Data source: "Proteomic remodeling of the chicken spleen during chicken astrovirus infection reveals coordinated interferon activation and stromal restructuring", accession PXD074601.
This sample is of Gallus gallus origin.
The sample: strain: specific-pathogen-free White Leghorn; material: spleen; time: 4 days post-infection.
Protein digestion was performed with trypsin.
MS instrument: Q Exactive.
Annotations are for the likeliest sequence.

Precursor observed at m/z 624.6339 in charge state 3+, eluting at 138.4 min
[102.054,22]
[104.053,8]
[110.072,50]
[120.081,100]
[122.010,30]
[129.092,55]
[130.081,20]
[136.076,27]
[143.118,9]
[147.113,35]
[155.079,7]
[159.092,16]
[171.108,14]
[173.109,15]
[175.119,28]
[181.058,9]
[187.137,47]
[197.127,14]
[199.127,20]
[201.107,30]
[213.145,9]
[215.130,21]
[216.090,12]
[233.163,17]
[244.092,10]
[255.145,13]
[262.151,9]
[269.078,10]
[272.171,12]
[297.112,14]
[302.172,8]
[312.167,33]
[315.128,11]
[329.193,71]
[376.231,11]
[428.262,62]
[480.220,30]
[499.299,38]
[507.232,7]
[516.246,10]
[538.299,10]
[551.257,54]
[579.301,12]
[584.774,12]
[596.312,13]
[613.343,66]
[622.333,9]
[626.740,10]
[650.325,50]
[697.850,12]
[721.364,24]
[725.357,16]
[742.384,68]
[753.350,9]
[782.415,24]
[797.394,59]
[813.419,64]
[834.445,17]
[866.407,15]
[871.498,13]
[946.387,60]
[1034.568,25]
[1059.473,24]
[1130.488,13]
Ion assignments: {"immonium F": 120.08, "y3": 329.19, "y7": 742.38, "y6": 613.34, "y8": 813.42, "y4": 428.26, "b8": 946.39, "b7": 797.39, "b5": 551.26, "immonium H": 110.07, "b6": 650.33, "y5": 499.30, "y3-17": 312.17, "b4": 480.22, "y1": 175.12, "b9": 1059.47, "immonium E": 102.05, "y7-17": 725.36, "y6-17": 596.31, "y2-17": 255.15, "y2": 272.17, "internal-AEN": 315.13, "internal-EN": 244.09, "a6": 622.33, "internal-GP": 155.08}
Putative IDs:
  DNLHAVFC[Methylthio]LAENAVGPR (0.99)
Molecular formula: C80H126N24O24S2; Monoisotopic mass: 1870.8818 Da; Error: -1.0 ppm; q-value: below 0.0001; Protein match: Aminopeptidase like 1 (NPEPL1, F1NSZ4); Protein positions: 304-320; Species: Gallus gallus; Order not fixed by the main ion series: D1-H4
Further peaks fit a co-eluting peptide: TLSLLTLMSNR (2+), giving b3 302.17, y4 507.23, y6 721.36, y7 834.45, y9 1034.57